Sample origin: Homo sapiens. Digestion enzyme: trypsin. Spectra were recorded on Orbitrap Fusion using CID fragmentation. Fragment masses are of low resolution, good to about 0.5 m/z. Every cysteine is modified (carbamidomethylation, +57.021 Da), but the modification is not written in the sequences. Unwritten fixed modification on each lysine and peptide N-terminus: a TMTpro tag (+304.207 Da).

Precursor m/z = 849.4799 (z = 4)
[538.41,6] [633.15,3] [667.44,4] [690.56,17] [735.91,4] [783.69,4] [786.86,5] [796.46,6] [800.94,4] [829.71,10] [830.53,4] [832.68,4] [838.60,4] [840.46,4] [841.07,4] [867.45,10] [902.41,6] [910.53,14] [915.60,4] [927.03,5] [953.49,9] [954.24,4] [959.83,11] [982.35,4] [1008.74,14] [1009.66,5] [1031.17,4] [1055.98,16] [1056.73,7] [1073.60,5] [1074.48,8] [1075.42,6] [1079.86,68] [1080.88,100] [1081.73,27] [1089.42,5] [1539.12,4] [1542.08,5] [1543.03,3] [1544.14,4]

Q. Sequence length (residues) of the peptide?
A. It contains 19 residues.

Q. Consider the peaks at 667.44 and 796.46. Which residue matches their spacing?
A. The spacing of 129.02 matches glutamate (E), whose residue mass is 129.04.

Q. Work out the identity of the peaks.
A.
ion	m/z
y2+	538.41
b6++	633.15
y3+	667.44
b7++	690.56
y7++	735.91
b9++	783.69
y4+	796.46
b14+++	829.71
b15+++	867.45
b16+++	910.53
y10++	915.60
b17+++	953.49
y17+++	959.83
y12++	1008.74

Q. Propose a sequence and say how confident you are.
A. TLPSKEDSVTEEKEIEESK - 99%

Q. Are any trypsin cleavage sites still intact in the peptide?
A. 2 altogether: after K5 and K13.

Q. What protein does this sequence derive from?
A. Zinc finger FYVE domain-containing protein 9 (ZFYVE9, O95405), residues 494 to 512.

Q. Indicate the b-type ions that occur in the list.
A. b6, b7, b9, b14, b15, b16 and b17.

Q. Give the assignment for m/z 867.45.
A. Assignment for m/z 867.45: b15+++, i.e. the first 15 residues (TLPSKEDSVTEEKEI), charge 3+.